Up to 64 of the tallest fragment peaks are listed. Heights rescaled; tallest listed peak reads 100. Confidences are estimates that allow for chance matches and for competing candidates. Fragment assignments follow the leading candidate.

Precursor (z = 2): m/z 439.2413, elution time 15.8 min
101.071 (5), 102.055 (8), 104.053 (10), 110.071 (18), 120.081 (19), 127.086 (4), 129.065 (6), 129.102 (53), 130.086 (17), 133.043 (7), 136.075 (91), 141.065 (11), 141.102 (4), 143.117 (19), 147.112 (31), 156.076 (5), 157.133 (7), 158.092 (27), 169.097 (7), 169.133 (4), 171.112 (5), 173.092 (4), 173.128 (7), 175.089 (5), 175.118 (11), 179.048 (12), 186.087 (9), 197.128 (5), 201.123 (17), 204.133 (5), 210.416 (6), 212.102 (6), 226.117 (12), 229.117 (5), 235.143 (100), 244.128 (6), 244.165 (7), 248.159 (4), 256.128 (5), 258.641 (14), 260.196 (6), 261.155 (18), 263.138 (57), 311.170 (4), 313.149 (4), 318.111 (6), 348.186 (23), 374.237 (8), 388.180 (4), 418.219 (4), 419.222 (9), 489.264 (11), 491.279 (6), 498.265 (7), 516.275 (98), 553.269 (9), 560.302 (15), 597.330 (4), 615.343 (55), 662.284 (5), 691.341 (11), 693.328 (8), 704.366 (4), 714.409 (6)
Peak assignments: 147.112 -> y(1), 204.133 -> y(2), 261.155 -> y(3), 348.186 -> y(4), 419.222 -> y(5), 516.275 -> y(6), 258.641 -> y(6)++, 615.343 -> y(7), 714.409 -> y(8), 263.138 -> b(2), 129.102 -> y(1)-H2O, 130.086 -> y(1)-NH3, 244.128 -> y(3)-NH3, 498.265 -> y(6)-H2O, 597.330 -> y(7)-H2O, 235.143 -> a(2), 141.102 -> int(PA-CO), 169.097 -> int(PA), 169.133 -> int(VP-CO), 197.128 -> int(VP), 256.128 -> int(PAS), 313.149 -> int(PASG), 136.075 -> Imm-Y
Interpretation: YVVPASGGK, 99%
Molecular formula: C40H64N10O12 | Monoisotopic mass: 876.4705 Da | Error: -2.8 ppm | Intensity explained: 64% | Bonds covered: 8 of 8 | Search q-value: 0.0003 | Order taken from the database: none

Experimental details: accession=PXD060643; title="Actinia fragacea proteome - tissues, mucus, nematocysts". Source species: Actinia fragacea. Recorded for this sample: extract: SDT buffer protein extract, trypsin digest. Peptides were generated by digestion with trypsin. Acquisition: HCD on Q Exactive HF.